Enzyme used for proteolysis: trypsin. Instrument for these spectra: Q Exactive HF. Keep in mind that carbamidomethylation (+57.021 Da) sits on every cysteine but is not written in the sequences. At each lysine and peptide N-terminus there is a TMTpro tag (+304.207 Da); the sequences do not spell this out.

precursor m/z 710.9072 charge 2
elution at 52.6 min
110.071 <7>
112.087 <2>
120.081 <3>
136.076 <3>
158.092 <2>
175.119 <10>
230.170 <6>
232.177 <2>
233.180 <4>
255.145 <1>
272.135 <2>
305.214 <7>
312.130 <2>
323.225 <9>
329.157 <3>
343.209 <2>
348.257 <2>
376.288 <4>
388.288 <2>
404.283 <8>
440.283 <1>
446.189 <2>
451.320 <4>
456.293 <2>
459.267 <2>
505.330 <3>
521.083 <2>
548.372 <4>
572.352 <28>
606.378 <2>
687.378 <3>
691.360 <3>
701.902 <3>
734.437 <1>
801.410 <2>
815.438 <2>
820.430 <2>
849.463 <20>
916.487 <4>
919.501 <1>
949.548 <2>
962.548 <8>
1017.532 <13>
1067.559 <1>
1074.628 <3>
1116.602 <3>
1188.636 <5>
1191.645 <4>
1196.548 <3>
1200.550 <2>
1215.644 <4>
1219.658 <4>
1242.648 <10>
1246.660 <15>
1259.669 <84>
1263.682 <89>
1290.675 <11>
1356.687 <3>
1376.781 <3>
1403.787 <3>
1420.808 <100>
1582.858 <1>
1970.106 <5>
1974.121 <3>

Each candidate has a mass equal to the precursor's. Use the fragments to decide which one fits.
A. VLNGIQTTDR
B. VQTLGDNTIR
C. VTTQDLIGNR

C, namely VTTQDLIGNR. A count of matched b and y ions gives 3 for A, 3 for B and 13 for C.

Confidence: 99%
Identified fragments: y1 175.12, y4 459.27, y5 572.35, y6 687.38, y7 815.44, y8 916.49, y9 1017.53, b1 404.28, b2 505.33, b3 606.38, b4 734.44, b5 849.46, b6 962.55, y1-17 158.09, y2-17 272.14, y3-17 329.16, a1 376.29, prec-18^2 701.90, prec 1420.81, TTQD internal 446.19, imm(R-17) 112.09, tag ion 305.21